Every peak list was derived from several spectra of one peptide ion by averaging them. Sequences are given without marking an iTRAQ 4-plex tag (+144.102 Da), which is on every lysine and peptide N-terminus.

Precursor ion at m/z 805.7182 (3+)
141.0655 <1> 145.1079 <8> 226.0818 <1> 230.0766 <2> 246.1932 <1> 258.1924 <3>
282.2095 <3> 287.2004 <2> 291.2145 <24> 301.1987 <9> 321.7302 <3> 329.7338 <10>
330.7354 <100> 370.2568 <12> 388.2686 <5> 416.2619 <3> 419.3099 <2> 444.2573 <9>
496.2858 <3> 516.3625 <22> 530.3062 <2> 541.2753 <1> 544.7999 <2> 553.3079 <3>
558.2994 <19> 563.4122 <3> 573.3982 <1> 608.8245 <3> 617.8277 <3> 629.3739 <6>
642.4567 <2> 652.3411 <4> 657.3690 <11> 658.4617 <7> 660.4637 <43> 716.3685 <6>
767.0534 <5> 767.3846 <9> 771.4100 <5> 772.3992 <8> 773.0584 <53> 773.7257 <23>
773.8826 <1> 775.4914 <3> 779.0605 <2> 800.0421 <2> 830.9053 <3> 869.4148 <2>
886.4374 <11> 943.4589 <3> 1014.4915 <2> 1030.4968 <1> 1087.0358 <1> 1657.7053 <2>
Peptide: LGENVNDGAS(ph)ENSEDPKK 0.95
Calculated mass: 2414.1328 Da; Intensity explained: 76%; Backbone bonds with an ion: 15 of 17
Fragment matches: y3++ at 330.7354, parent-H3PO4+++ at 773.0584, y3 at 660.4637, y1 at 291.2145, b4 at 558.2994, internal-PK at 370.2568, b5 at 657.3690, b7 at 886.4374, b3 at 444.2573, cleaved tag at 145.1079, y11-H3PO4++ at 716.3685, a5 at 629.3739, b6 at 771.4100, y9-H3PO4++ at 652.3411, y2 at 563.4122, y7++ at 553.3079, y6++ at 496.2858, y2++ at 282.2095, y13-H3PO4++ at 830.9053, b8 at 943.4589, a3 at 416.2619, b1 at 258.1924, y8-H2O++ at 608.8245, y4 at 775.4914, y8++ at 617.8277, parent-NH3+++ at 800.0421, b9 at 1014.4915, a4 at 530.3062, y3-H2O at 642.4567, internal-ND at 230.0766, b7-NH3 at 869.4148, y7-NH3++ at 544.7999, b15-H3PO4 at 1657.7053, b4-NH3 at 541.2753, y12-H3PO4++ at 773.8826, y17-H3PO4++ at 1030.4968

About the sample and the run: The analysed material came from Plasmodium falciparum. MS2 fragmentation method: HCD.